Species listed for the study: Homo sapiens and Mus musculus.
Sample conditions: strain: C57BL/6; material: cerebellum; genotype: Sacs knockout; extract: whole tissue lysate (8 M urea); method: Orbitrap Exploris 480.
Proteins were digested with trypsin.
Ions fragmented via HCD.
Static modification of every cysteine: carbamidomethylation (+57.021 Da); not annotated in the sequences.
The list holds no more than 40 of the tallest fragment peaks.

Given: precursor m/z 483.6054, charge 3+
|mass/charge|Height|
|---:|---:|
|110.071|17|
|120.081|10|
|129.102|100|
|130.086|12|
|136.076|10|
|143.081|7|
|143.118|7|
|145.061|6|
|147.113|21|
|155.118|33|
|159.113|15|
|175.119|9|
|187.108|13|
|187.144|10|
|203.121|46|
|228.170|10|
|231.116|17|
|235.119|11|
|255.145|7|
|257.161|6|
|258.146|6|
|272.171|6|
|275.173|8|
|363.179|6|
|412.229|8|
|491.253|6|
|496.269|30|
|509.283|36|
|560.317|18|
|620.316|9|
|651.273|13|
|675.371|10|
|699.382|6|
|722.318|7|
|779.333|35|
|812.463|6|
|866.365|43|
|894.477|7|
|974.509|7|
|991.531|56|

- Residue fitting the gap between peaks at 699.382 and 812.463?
  The match is leucine or isoleucine (L/I): gap 113.081, residue mass 113.084.

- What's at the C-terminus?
  Lysine, symbol K.

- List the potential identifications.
  VMVKPGSIQPHQK [near certain, 99%]

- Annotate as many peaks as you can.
    147.113 y(1)+
  275.173 y(2)+
  412.229 y(3)+
  509.283 y(4)+
  255.145 y(4)++
  894.477 y(8)+
  991.531 y(9)+
  496.269 y(9)++
  560.317 y(10)++
  675.371 y(12)++
  231.116 b(2)+
  699.382 b(7)+
  812.463 b(8)+
  129.102 y(1)-H2O+
  130.086 y(1)-NH3+
  257.161 y(2)-H2O+
  258.146 y(2)-NH3+
  620.316 y(5)-NH3+
  974.509 y(9)-NH3+
  203.121 a(2)+
  145.061 int(GS)
  228.170 int(VK)
  235.119 int(PH)
  363.179 int(QPH)
  110.071 Imm-H

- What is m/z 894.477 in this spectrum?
  Assignment for m/z 894.477: y(8)+, i.e. the last 8 residues (GSIQPHQK), charge 1+.

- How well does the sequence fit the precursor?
  The m/z calculates to 483.6063, so the error is -1.8 ppm.

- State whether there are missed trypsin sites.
  There are none.

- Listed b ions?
  b2, b7 and b8.